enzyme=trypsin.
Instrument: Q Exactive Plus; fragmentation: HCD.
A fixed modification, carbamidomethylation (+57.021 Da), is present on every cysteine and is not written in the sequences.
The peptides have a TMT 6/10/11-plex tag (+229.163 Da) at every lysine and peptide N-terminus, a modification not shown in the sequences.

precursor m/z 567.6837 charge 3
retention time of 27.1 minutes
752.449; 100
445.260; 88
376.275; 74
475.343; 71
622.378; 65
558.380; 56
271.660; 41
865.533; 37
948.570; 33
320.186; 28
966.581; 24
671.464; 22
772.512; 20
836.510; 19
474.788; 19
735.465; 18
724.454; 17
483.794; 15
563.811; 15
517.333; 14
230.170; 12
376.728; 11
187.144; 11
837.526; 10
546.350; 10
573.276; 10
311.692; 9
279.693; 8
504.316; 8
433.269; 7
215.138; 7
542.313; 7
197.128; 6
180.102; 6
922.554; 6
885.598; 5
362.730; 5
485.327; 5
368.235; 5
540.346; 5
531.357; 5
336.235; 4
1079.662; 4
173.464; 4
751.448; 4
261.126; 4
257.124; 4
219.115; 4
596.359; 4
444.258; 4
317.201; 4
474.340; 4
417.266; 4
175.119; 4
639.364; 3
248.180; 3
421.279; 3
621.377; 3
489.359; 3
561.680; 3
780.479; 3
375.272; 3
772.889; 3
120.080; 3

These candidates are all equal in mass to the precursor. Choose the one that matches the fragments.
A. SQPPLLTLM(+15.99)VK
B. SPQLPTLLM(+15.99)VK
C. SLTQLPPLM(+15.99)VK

SQPPLLTLM(+15.99)VK, option A.

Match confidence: 99%
Peak annotations: 376.275 -> y1, 475.343 -> y2, 622.378 -> y3, 311.692 -> y3 2+, 735.465 -> y4, 368.235 -> y4 2+, 836.510 -> y5, 317.201 -> b1, 445.260 -> b2, 542.313 -> b3, 639.364 -> b4, 752.449 -> b5, 865.533 -> b6, 966.581 -> b7, 1079.662 -> b8, 558.380 -> y3-CH4SO, 279.693 -> y3-CH4SO 2+, 671.464 -> y4-CH4SO, 336.235 -> y4-CH4SO 2+, 772.512 -> y5-CH4SO, 885.598 -> y6-CH4SO, 948.570 -> b7-H2O, 417.266 -> a2, 724.454 -> a5, 546.350 -> precursor-CH4SO 3+, 561.680 -> precursor-H2O 3+, 187.144 -> int(LT-CO), 197.128 -> int(LT-H2O), 215.138 -> int(LT), 261.126 -> int(LM(+15.99)), 421.279 -> int(PPLL), 230.170 -> tag ion